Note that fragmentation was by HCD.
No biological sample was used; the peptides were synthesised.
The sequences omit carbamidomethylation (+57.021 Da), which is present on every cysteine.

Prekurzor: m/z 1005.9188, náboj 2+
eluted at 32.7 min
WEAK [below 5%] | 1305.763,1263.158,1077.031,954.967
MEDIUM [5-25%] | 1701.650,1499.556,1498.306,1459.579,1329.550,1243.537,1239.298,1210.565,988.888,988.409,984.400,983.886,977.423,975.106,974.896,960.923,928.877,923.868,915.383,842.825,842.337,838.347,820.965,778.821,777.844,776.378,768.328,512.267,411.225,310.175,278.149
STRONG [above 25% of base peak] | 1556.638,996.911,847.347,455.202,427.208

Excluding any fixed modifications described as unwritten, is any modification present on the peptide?
The answer is no.

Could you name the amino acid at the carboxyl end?
Lysine, i.e. K.

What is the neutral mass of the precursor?
2009.823 Da, from (m/z − 1.00728) × 2.

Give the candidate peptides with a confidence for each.
GPYHPSECCFTYTTYK, 99%

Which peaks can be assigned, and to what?
310.175 y2; 411.225 y3; 427.208 a4; 455.202 b4; 512.267 y4; 768.328 b7; 776.378 y6; 778.821 y12 2+; 838.347 y13-H2O 2+; 842.337 b14-H2O 2+; 847.347 y13 2+; 923.868 b15-H2O 2+; 928.877 y14 2+; 977.423 y15 2+; 996.911 precursor-H2O 2+; 1459.579 y11; 1499.556 b12; 1556.638 y12; 1701.650 b14

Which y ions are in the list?
y2, y3, y4, y6, y11, y12, y13, y14 and y15.

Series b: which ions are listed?
b4, b7, b12 and b14.

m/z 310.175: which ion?
m/z 310.175 represents y2, namely the last 2 residues (YK), charge 1+.

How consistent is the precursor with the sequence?
Referenced to the computed m/z of 1005.9217, the error is -2.9 ppm.